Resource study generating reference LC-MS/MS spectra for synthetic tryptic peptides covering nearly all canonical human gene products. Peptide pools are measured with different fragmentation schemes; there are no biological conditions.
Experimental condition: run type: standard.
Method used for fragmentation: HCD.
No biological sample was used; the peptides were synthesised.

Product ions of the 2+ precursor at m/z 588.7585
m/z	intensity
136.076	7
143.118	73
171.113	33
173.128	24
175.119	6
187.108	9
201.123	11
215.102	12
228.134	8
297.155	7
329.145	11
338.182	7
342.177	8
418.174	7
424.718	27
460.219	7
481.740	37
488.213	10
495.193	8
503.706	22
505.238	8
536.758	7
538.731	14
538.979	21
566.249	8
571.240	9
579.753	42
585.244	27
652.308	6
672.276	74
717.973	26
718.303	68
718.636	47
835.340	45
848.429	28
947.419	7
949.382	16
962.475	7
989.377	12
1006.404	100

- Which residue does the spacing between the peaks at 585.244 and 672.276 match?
  The two peaks differ by 87.032; this matches serine (S), residue mass 87.032.

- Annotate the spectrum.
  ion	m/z
imm(Y)	136.076
a2	143.118
b2	171.113
y1	175.119
b3	228.134
y2	338.182
b4	342.177
y6^2	418.174
b5-17	488.213
y8-17^2	495.193
y8^2	503.706
b5	505.238
p-18^2	579.753
y4	585.244
y5	672.276
y6	835.340
y7	949.382
y8-17	989.377
y8	1006.404

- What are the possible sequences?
  1. GIGNYSC(+57.02)SYR (99%)

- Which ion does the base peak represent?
  m/z 1006.404 represents y8, namely the last 8 residues (GNYSCSYR), charge 1+.

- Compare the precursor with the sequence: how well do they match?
  The mass error is -0.4 ppm, as the calculated m/z is 588.7588.

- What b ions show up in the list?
  b2, b3, b4 and b5.